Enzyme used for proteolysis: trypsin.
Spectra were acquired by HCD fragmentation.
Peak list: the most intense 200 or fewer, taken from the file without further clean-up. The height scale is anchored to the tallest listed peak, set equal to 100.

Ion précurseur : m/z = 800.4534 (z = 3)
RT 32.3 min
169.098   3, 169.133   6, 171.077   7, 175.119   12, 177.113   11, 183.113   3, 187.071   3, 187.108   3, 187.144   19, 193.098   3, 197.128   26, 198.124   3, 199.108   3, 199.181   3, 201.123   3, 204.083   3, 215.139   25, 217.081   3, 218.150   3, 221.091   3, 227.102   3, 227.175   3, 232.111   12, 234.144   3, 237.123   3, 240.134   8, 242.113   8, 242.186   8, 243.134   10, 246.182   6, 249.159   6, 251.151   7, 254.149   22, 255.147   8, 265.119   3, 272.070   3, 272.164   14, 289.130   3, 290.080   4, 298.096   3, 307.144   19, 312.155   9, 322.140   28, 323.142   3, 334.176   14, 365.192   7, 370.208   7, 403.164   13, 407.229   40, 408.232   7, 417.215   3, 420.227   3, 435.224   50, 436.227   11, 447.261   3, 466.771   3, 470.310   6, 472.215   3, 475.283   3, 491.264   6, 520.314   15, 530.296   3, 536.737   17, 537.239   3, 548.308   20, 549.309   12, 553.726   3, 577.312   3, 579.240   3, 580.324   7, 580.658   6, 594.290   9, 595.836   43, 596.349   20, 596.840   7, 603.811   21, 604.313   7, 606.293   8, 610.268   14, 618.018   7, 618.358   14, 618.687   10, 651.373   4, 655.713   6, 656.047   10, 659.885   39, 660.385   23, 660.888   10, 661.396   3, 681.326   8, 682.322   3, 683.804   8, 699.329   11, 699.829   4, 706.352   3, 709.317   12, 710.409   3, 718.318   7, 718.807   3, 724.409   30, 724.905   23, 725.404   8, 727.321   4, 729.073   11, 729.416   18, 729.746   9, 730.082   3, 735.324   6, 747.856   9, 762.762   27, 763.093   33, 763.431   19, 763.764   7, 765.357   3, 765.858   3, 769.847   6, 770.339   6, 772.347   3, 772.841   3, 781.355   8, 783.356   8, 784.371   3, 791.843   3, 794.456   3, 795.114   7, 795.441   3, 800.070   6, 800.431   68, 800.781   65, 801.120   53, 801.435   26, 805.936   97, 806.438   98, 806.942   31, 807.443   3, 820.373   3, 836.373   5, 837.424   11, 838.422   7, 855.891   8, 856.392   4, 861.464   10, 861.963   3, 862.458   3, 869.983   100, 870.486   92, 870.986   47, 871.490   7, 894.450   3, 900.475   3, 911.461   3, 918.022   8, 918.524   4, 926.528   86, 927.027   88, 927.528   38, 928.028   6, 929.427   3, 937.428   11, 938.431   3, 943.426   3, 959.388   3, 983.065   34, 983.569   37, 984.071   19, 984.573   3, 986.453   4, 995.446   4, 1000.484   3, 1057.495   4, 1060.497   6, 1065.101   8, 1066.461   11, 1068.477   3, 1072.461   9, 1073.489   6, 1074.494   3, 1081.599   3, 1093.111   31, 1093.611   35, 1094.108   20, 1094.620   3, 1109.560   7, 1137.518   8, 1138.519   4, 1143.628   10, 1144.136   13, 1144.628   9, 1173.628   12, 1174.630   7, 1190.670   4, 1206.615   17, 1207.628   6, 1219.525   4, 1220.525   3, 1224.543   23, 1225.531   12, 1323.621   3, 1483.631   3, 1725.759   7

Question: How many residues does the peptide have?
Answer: Number of residues: 21.

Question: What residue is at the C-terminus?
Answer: Residue: arginine (R).

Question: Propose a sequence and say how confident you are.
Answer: ITGYIIKYEKPGSPPREVVPR, confident

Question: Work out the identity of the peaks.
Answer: y15++ 869.983, y14++ 13C 806.438, y14++ 805.936, y15++ 13C 870.486, y16++ 13C 927.027, y16++ 926.528, b4 435.224, y15++ 13C2 870.986, y11++ 595.836, a4 407.229, y12++ 659.885, y16++ 13C2 927.528, y17++ 13C 983.569, y19++ 13C 1093.611, y17++ 983.065, y20+++ 13C 763.093, y19++ 1093.111, y14++ 13C2 806.942, y13++ 724.409, int TGY 322.140, y20+++ 762.762, b2-H2O 197.128, b2 215.139, y12++ 13C 660.385, y13++ 13C 724.905, b3-H2O 254.149, b10-H2O++ 596.349, b5 548.308, y19++ 13C2 1094.108, y20+++ 13C2 763.431, y17++ 13C2 984.071, a2 187.144, a5 520.314, int GYI 334.176, b3 272.164, y20++ 13C 1144.136, y11-NH3 1173.628, y1 175.119, b5 13C 549.309, y19+++ 729.073, b4 13C 436.227, y12++ 13C2 660.888, y20++ 1143.628, y15-NH3++ 861.464, y20++ 13C2 1144.628, y2-NH3 255.147, int IK 242.186, int PGS 242.113, y13++ 13C2 725.404, y16-NH3++ 918.022, y20+++ 13C3 763.764, y11-NH3 13C 1174.630, a4 13C 408.232, int KPGS 370.208, y15++ 13C3 871.490, y16++ 13C3 928.028, y4 470.310, y16-NH3++ 13C 918.524, y11 1190.670, y12-NH3++ 651.373, y15-NH3++ 13C2 862.458, y8++ 475.283, int GY-CO 193.098, y17++ 13C3 984.573, y15-NH3++ 13C 861.963, precursor-H2O+++ 794.456, int TGY 13C 323.142, int GYII 447.261, int II 227.175, b5-H2O 530.296, int II-CO 199.181, b4-H2O 417.215, y14++ 13C3 807.443, b9 1081.599, int GY 221.091, y8-NH3++ 466.771